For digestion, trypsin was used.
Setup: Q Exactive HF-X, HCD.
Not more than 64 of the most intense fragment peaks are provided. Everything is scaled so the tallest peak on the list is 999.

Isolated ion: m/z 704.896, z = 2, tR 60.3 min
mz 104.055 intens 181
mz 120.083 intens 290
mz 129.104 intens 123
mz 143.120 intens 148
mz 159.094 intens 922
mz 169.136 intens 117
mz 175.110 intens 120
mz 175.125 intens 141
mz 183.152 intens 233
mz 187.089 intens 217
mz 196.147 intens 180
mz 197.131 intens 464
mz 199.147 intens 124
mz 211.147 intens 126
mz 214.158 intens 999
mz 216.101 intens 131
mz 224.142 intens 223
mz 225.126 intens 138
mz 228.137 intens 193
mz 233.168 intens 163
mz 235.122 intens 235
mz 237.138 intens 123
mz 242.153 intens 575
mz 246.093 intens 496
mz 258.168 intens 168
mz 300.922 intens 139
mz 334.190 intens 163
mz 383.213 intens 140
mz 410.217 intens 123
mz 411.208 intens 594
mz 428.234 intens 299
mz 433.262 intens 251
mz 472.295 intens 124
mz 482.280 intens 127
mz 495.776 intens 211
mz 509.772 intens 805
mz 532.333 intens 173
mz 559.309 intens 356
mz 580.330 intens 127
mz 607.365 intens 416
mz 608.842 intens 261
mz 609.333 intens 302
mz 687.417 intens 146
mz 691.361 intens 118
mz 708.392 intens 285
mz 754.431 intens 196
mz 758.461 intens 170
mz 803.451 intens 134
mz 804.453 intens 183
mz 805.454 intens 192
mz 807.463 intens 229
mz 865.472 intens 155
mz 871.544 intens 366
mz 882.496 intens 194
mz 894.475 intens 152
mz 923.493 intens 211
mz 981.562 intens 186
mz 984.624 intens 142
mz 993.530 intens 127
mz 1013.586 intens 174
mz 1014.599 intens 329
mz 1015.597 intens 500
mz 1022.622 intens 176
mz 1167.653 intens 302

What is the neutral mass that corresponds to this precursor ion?
Using (m/z − 1.00728) × 2, the mass is 1407.777 Da.

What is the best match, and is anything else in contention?
QLWVQFPHVVVG
Posterior probability: 0.99

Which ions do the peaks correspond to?
214.158 -> a2, 159.094 -> immonium W, 509.772 -> b8-H2O++, 411.208 -> b3-NH3, 242.153 -> b2, 607.365 -> y6, 559.309 -> b9-H2O++, 609.333 -> b10-NH3++, 1167.653 -> y10, 428.234 -> b3, 120.083 -> immonium F, 608.842 -> b10-H2O++, 433.262 -> int PHVV, 235.122 -> int PH, 224.142 -> b2-H2O, 754.431 -> y7, 882.496 -> y8, 228.137 -> int VQ, 981.562 -> y9, 532.333 -> int PHVVV, 334.190 -> int PHV, 865.472 -> y8-NH3, 225.126 -> b2-NH3, 199.147 -> int VV, 237.138 -> int HV, 175.110 -> y2

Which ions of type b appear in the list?
b2 and b3.